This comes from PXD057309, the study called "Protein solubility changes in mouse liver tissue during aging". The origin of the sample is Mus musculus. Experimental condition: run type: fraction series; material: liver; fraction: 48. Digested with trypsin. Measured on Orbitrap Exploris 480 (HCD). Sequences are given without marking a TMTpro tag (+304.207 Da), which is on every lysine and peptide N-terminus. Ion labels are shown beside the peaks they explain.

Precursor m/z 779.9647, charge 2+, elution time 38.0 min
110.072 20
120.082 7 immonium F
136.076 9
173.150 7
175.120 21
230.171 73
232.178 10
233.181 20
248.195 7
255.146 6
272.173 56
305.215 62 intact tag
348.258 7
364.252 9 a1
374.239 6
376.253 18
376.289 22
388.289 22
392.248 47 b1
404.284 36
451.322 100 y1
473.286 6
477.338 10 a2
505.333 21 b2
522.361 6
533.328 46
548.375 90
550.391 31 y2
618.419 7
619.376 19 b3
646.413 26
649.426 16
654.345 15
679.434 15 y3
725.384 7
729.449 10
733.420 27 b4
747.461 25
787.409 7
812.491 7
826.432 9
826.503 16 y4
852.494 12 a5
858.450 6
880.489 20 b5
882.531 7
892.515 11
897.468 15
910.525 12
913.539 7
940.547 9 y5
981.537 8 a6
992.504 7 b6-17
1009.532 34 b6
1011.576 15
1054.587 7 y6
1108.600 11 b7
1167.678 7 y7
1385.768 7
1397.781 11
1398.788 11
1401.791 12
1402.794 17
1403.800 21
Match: SINNFEVK
Assignment confidence: almost certain
Next best: none
Formula: C58[13C]14H117N13[15N]4O20; Calculated monoisotopic mass: 1557.9012 Da; Precursor error: +8.8 ppm; Intensity explained: 38%; Bond coverage: 7 of 7; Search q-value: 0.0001; From protein: Caspase-3 (Casp3, P70677); Protein positions: 12-19; Organism: Mus musculus; Neutral mass: 1557.915 Da; Order taken from the database: none